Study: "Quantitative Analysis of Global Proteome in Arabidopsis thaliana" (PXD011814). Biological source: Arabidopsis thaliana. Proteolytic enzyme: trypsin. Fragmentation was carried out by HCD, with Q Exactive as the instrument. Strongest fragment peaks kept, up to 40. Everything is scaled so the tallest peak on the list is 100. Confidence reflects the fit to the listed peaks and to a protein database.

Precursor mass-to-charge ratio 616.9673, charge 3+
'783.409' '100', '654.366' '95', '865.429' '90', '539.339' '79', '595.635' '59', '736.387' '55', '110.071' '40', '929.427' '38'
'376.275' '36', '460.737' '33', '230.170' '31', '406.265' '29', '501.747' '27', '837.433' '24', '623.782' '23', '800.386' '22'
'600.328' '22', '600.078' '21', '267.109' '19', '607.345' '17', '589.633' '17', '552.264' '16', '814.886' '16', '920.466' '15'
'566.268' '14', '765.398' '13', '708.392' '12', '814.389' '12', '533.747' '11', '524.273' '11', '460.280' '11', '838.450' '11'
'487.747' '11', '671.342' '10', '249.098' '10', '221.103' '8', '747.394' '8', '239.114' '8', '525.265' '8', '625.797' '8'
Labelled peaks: y1 +K[TMT6plex] (376.275) | y2 +Y (539.339) | y3 +D (654.366) | y4 +E (783.409) | y5 +H (920.466) | y5 2+ (460.737) | b2 +[TMT6plex]-M[Oxidation]F (524.273) | b3 +F (671.342) | b4 +E (800.386) | b5 +E (929.427) | b6 2+ +H (533.747) | y4-H2O (765.398) | b3-CH4SO (607.345) | b4-CH4SO (736.387) | b5-CH4SO (865.429) | parent-CH4SO 3+ (595.635) | int(EH-CO) (239.114) | int(EH-H2O) (249.098) | int(EH) (267.109) | Imm-H (110.071) | intact tag (230.170)
Peptide: [TMT6plex]-M[Oxidation]FFEEHEDYK[TMT6plex] (0.99)
Chemical formula: C79[13C]8H123N15[15N]2O25S
Calculated mass: 1847.8806 Da
Precursor mass error: -0.3 ppm
Explained intensity: 73%
Backbone bonds with an ion: 8 of 9